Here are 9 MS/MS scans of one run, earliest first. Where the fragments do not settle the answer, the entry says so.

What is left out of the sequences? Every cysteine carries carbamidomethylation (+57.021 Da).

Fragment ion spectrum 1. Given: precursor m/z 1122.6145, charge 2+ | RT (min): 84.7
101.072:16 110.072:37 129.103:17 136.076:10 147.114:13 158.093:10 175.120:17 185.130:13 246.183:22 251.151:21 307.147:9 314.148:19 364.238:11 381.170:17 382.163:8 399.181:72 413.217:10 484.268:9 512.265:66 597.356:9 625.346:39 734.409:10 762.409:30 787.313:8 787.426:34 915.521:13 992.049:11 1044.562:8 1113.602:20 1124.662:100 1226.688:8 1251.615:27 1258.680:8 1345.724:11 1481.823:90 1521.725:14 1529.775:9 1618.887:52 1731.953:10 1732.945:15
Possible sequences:
* NFHLIHPSASINHSVLSTLR selected as M+1 (90%)
Modified residues: none
Interpreted peaks:
  175.120 y1
  1226.688 y11
  1481.823 y14
  1618.887 y15
  1731.953 y16
  399.181 b3
  512.265 b4
  625.346 b5
  762.409 b6
  158.093 y1-NH3
  381.170 b3-H2O
  484.268 a4
  597.356 a5
  734.409 a6
  1113.602 precursor-NH3^2
  251.151 internal-HL
  364.238 internal-HLI
  110.072 imm. H
  1732.945 y16 isotope

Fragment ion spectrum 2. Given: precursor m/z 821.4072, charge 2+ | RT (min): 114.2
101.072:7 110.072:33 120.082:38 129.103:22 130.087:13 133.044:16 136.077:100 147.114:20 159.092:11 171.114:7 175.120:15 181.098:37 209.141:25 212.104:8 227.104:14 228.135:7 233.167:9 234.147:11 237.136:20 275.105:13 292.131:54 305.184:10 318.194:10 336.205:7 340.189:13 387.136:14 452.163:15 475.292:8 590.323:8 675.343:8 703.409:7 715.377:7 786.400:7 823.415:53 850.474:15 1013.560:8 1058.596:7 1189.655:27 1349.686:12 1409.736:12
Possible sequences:
* YQCPEIFLDAVASK selected as M+1 (99%)
Modified residues: only the fixed ones
Interpreted peaks:
  147.114 y1
  234.147 y2
  305.184 y3
  475.292 y5
  590.323 y6
  703.409 y7
  850.474 y8
  1189.655 y11
  1349.686 y12
  675.343 y12^2
  292.131 b2
  452.163 b3
  129.103 y1-H2O
  130.087 y1-NH3
  275.105 b2-NH3
  171.114 internal-AV
  227.104 internal-PE
  340.189 internal-PEI
  387.136 internal-CPE
  101.072 imm. Q
  120.082 imm. F
  133.044 imm. C(cam)
  136.077 imm. Y

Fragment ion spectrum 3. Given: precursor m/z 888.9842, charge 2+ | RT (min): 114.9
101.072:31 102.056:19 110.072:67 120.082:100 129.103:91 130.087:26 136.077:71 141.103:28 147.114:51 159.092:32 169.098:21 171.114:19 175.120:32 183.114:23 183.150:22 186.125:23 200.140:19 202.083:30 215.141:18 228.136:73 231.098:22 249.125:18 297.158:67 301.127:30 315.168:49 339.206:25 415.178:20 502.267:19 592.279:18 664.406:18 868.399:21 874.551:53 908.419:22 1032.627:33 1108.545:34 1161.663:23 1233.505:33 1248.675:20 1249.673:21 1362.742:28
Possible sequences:
* LNSVNSEGTPIQYLLK selected as M+1 (99%)
Modified residues: none
Interpreted peaks:
  147.114 y1
  664.406 y5
  874.551 y7
  1032.627 y9
  1161.663 y10
  1248.675 y11
  1362.742 y12
  228.136 b2
  315.168 b3
  129.103 y1-H2O
  130.087 y1-NH3
  297.158 b3-H2O
  200.140 a2
  339.206 internal-PIQ
  502.267 internal-PIQY
  101.072 imm. Q
  102.056 imm. E
  136.077 imm. Y
  1249.673 y11 isotope

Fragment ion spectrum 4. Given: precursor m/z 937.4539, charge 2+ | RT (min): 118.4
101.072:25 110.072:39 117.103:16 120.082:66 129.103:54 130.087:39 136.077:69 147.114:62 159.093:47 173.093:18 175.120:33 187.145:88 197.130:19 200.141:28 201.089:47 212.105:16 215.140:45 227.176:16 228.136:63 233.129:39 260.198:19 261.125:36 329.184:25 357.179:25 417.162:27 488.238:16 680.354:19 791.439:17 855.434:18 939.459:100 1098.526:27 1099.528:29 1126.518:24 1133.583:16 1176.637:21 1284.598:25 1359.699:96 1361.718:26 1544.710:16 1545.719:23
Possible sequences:
* TLNPYWNETFNFQAK selected as M+1 (90%)
Modified residues: none
Interpreted peaks:
  147.114 y1
  855.434 y7
  1098.526 y9
  1284.598 y10
  1544.710 y12
  215.140 b2
  329.184 b3
  129.103 y1-H2O
  130.087 y1-NH3
  200.141 y2-H2O
  197.130 b2-H2O
  187.145 a2
  101.072 imm. Q
  120.082 imm. F
  136.077 imm. Y
  159.093 imm. W
  1099.528 y9 isotope
  1545.719 y12 isotope

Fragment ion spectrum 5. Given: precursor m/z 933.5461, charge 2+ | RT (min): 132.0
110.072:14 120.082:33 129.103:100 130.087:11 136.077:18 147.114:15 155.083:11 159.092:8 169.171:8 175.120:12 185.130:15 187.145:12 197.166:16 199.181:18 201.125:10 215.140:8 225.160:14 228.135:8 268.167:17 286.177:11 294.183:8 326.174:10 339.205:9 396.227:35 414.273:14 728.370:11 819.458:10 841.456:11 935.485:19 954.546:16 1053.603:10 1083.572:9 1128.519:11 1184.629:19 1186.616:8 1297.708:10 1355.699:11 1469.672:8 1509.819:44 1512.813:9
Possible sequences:
* IIKPDLMVLLNPVENR selected as M+2 (99%)
Modified residues: none
Interpreted peaks:
  175.120 y1
  728.370 y6
  841.456 y7
  954.546 y8
  1053.603 y9
  1184.629 y10
  1297.708 y11
  1509.819 y13
  819.458 y14^2
  199.181 a2
  326.174 internal-PDL

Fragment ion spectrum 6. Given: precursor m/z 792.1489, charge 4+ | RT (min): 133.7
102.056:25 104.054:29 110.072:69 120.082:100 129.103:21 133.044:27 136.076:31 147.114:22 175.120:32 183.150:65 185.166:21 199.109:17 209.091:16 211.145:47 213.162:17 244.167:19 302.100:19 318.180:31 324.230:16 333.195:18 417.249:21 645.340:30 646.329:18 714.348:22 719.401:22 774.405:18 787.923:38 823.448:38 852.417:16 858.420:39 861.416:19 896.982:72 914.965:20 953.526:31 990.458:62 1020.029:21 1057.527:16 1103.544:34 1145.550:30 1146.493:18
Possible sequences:
* DEGLHTDFACLLFAHLQNRPSPEIVER selected as M+1 (90%)
Modified residues: only the fixed ones
Interpreted peaks:
  175.120 y1
  719.401 y12^2
  787.923 y13^2
  823.448 y14^2
  896.982 y15^2
  953.526 y16^2
  302.100 b3
  102.056 imm. E
  110.072 imm. H
  120.082 imm. F
  133.044 imm. C(cam)

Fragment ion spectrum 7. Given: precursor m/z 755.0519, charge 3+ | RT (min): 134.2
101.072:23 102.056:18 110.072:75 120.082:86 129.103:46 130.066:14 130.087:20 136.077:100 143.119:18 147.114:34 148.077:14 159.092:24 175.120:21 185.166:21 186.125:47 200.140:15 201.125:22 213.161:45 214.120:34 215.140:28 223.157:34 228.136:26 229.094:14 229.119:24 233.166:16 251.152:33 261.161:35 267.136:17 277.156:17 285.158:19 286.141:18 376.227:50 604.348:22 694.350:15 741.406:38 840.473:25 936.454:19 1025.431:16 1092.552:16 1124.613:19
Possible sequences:
* HLTDEQWDLGNIVHTLTNR selected as M+1 (90%)
Modified residues: none
Interpreted peaks:
  175.120 y1
  604.348 y5
  741.406 y6
  840.473 y7
  1124.613 y10
  251.152 b2
  1025.431 b8
  223.157 a2
  285.158 internal-LGN
  286.141 internal-DLG
  101.072 imm. Q
  102.056 imm. E
  110.072 imm. H
  159.092 imm. W

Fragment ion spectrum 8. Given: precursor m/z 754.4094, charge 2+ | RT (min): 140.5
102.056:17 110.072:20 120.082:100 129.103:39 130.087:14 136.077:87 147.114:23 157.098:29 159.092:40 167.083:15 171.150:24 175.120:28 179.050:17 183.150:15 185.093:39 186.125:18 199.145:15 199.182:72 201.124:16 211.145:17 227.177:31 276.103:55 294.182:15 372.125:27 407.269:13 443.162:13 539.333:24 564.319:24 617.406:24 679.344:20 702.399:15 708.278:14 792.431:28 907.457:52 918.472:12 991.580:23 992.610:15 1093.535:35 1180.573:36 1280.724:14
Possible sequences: none found

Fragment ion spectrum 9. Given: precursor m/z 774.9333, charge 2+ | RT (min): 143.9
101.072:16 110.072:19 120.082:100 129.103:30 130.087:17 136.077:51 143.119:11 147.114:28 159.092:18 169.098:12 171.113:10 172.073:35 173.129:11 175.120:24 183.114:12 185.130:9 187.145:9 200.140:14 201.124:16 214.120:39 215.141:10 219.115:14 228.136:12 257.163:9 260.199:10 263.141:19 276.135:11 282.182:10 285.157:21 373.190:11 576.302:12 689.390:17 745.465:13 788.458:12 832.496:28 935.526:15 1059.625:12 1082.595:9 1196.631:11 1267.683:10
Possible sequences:
* VNFQNISPFQLLK selected as M+1 (75%)
* VNFQ(deam)NISPFQLLK (10%)
A deamidated peptide is hard to tell from a heavier isotope of the unmodified one.
Interpreted peaks for the leading candidate:
  147.114 y1
  260.199 y2
  745.465 y6
  832.496 y7
  1059.625 y9
  214.120 b2
  129.103 y1-H2O
  130.087 y1-NH3
  373.190 internal-PFQ
  101.072 imm. Q
  120.082 imm. F

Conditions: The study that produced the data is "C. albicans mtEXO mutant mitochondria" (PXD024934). Organism(s): Candida albicans. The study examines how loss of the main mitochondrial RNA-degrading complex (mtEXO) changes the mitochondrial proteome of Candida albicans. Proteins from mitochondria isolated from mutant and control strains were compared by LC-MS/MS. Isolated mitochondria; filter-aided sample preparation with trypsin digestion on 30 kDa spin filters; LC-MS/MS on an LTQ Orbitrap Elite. Protease: trypsin. Instrument = LTQ Orbitrap Elite; fragmentation = HCD.